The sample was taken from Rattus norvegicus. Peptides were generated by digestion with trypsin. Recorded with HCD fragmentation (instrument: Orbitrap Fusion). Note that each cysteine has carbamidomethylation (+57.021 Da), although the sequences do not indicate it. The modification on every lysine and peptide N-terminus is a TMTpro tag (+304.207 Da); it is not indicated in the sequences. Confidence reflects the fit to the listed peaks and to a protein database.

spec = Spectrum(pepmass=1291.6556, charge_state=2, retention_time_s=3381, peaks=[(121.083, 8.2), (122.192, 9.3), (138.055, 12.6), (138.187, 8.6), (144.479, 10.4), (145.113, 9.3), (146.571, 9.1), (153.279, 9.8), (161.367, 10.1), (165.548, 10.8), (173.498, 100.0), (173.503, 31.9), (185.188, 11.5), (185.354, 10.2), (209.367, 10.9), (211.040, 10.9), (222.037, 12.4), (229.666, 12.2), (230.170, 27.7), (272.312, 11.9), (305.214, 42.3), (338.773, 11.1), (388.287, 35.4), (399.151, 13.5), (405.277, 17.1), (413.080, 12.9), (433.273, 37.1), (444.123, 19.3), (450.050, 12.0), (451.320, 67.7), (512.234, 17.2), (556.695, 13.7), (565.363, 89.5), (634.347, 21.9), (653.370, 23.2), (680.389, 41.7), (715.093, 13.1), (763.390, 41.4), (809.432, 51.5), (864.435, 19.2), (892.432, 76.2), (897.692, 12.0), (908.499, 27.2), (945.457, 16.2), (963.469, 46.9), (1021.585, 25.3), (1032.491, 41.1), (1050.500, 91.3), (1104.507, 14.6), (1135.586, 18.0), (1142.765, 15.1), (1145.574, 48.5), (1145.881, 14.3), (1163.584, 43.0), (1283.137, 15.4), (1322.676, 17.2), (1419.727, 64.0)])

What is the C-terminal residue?
That is lysine (K).

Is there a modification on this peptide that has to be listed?
The answer is no.

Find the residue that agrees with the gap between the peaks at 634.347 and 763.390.
The separation is 129.043, consistent with glutamate (E) at residue mass 129.043.

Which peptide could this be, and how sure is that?
QNSEEASLPGEDIVEDNK
ID confidence: 0.99

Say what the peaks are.
whole tag (305.21); int. PGED (399.15); a1 (405.28); b1 (433.27); y1 (451.32); int. PGEDI (512.23); y2 (565.36); b3 (634.35); y3 (680.39); b4 (763.39); y4 (809.43); a5 (864.44); b5 (892.43); y5 (908.50); b6-H2O (945.46); b6 (963.47); y6 (1021.59); b7-H2O (1032.49); b7 (1050.50); a8 (1135.59); b8-H2O (1145.57); b8 (1163.58); precursor-NH3^2 (1283.14); y9 (1322.68); y10 (1419.73)

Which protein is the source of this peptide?
Potassium voltage-gated channel subfamily KQT member 2 (Kcnq2, O88943), residues 487 to 504; it is shared, with other genes numbering 1.